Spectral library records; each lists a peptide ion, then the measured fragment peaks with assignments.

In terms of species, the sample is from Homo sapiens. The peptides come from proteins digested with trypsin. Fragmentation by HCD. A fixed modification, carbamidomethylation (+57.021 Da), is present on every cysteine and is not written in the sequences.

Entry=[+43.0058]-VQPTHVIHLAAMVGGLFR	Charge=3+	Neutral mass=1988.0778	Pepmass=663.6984
m/z (Th)	abundance	Ion
101.071	0.414	imm. Q
110.071	0.584	imm. H
115.087	0.353	a1
117.102	0.102
120.081	0.438	imm. F
136.075	0.521
141.102	0.161
143.081	0.316	b1
215.101	0.095
228.133	0.374	GGL internal
251.150	0.122	IH internal
271.139	0.108	b2
435.233	0.136	PTHV internal
478.257	0.151	b8^2+
532.285	0.097	y5-NH3
534.796	0.129	b9^2+
548.319	0.094	PTHVI internal
549.313	0.620	y5
567.788	0.092
570.317	0.148	b10^2+
584.321	0.088
605.833	0.148	b11^2+
611.341	0.098
648.379	0.395	y6
736.384	0.100
779.418	0.272	y7
798.455	0.144
818.453	0.099	b7
819.469	0.097
850.451	0.481	y8
859.970	0.481	y16^2+
860.477	1.000
921.493	0.631	y9
923.491	0.125
1034.573	0.134	y10
1172.612	0.115
1241.564	0.095
1284.704	0.106	y12
1816.960	0.088
1999.101	0.094
$$$$
Match confidence: 99%

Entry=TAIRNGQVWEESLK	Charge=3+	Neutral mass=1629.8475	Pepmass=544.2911
m/z (Th)	abundance	Ion
101.071	0.125	imm. Q
110.072	0.068
120.081	0.113
129.103	0.129	y1-H2O
130.086	0.080	y1-NH3
136.076	0.084
145.097	0.238	a2
147.113	0.157	y1
159.092	0.199	imm. W
173.092	0.124	b2
175.119	0.096
183.149	0.082
187.108	0.083
187.144	0.986
199.181	0.057
211.144	0.085
215.139	0.392
260.197	0.061	y2
333.189	0.065
347.229	0.087	y3
372.224	0.141
387.688	0.060	y6-NH3^2+
434.237	0.324
476.272	0.081	y4
533.305	0.197
569.316	0.065
605.316	0.169	y5
644.373	0.104
646.389	0.140
721.376	0.057	y12-NH3^2+
729.889	0.210	y12^2+
741.400	0.286	b7
743.441	1.000
765.408	0.068	y13^2+
791.393	0.308	y6
812.476	0.126	a8
840.469	0.093	b8
854.474	0.079
872.484	0.559
890.464	0.098	y7
$$$$
Match confidence: 99%